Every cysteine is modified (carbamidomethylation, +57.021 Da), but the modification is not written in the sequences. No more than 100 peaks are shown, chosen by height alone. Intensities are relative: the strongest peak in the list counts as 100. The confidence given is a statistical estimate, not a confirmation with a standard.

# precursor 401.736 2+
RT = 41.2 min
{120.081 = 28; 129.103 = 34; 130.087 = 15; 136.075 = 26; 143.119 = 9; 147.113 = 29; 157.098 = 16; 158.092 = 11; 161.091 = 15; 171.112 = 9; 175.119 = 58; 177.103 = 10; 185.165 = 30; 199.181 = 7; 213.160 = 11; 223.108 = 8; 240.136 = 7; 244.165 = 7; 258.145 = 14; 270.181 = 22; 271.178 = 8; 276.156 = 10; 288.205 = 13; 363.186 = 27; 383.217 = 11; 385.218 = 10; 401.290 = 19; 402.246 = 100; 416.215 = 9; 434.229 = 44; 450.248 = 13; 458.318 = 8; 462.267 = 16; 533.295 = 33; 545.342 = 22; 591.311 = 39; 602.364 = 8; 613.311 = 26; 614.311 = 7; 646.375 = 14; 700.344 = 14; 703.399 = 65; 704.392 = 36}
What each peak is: 147.113 -> y1 +K, 276.156 -> y2 +E, 363.186 -> y3 +S, 434.229 -> y4 +A, 533.295 -> y5 +V, 646.375 -> y6 +L, 703.399 -> y7 +G, 157.098 -> b2 +VG, 270.181 -> b3 +L, 130.087 -> y1-NH3, 258.145 -> y2-H2O, 416.215 -> y4-H2O, 129.103 -> a2, 143.119 -> int. GL-CO, 171.112 -> int. GL, 185.165 -> int. LV-CO, 213.160 -> int. LV
Call: VGLVASEK
Est. probability: 99%
Other contenders: none in contention
PTMs: none | Chemical formula: C35H63N9O12 | Calculated mass: 801.4596 Da | Protein: Glucosylceramidase (Gba1, B2RYC9) | Species: Rattus norvegicus

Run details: The sample derives from Rattus norvegicus. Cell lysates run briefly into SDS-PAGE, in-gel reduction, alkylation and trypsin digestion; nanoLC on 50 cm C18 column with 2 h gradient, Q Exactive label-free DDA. The sample: material: neonatal cardiomyocyte and sympathetic neuron co-culture cells; treatment: co-culture with sympathetic stellate neurons. Enzymatic digestion was performed using trypsin. The mass spectrometer used for acquisition was Q Exactive.